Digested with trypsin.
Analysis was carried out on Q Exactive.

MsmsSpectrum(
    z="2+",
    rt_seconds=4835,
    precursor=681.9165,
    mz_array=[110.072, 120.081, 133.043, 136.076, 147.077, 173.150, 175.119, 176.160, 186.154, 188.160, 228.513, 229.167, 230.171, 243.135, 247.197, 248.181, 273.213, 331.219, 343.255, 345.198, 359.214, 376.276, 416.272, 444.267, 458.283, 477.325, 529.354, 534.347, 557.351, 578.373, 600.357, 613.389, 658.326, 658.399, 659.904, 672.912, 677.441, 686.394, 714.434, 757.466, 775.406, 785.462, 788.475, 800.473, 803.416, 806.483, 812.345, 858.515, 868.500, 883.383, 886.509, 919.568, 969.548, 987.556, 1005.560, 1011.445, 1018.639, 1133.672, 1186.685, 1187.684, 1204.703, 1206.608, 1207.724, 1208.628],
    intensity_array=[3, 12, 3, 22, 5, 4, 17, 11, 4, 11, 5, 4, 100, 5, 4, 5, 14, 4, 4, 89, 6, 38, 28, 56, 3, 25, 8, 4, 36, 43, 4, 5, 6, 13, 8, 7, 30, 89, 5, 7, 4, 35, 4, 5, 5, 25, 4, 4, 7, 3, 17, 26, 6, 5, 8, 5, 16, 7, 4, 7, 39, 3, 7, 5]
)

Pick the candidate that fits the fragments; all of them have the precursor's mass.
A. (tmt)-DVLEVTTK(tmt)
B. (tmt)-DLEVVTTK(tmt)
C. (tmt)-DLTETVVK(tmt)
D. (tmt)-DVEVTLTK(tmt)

Choose A, (tmt)-DVLEVTTK(tmt).

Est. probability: 0.99
Peaks accounted for:
tag ion	230.17
internal-LE	243.14
b1	345.20
y1	376.28
a2	416.27
b2	444.27
y2	477.33
a3	529.35
b3	557.35
y3	578.37
a4	658.40
prec-18(2+)	672.91
y4	677.44
b4	686.39
a5	757.47
b5	785.46
y5-18	788.48
y5	806.48
a6	858.52
b6-18	868.50
b6	886.51
y6	919.57
b7-18	969.55
b7	987.56
y7	1018.64